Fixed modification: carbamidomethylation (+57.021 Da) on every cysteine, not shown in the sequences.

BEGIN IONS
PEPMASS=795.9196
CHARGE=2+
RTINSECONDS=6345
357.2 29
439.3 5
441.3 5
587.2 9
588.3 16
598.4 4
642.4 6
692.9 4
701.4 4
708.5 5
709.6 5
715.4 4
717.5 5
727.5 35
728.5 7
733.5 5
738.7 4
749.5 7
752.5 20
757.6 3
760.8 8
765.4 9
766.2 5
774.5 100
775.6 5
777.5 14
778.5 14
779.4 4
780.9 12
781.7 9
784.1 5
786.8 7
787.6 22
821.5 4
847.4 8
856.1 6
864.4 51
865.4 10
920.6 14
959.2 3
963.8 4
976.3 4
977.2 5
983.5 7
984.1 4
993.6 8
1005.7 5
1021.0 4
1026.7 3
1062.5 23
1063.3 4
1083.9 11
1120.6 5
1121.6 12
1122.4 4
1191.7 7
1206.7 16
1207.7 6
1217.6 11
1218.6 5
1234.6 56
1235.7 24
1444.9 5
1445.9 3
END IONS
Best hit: [+43.0058]-YAMRALDEQIPLK
Confidence: 80%
Neutral mass: 1589.825 Da
Annotation:
357.2 y3
598.4 y5
727.5 y6
1026.7 y9
692.9 y12^2+
749.5 b6
864.4 b7
993.6 b8
1121.6 b9
1234.6 b10
1444.9 b12
847.4 b7-17
976.3 b8-17
1217.6 b10-17
1206.7 a10
728.5 y6 M+1
865.4 b7 M+1
1218.6 b10-17 M+1
1235.7 b10 M+1
1445.9 b12 M+1

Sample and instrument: Biological source: Bacillus subtilis subsp. subtilis str. 168. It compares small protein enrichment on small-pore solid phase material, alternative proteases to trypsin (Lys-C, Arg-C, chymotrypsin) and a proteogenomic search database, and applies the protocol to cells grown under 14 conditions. Conditions of this sample: strain: 168 trp+; material: cells; extract: Lys-C digest; method: LTQ Orbitrap Elite, CID. The protease here was trypsin. Fragmentation by CID. Expect fragment mass errors of up to 0.5 m/z.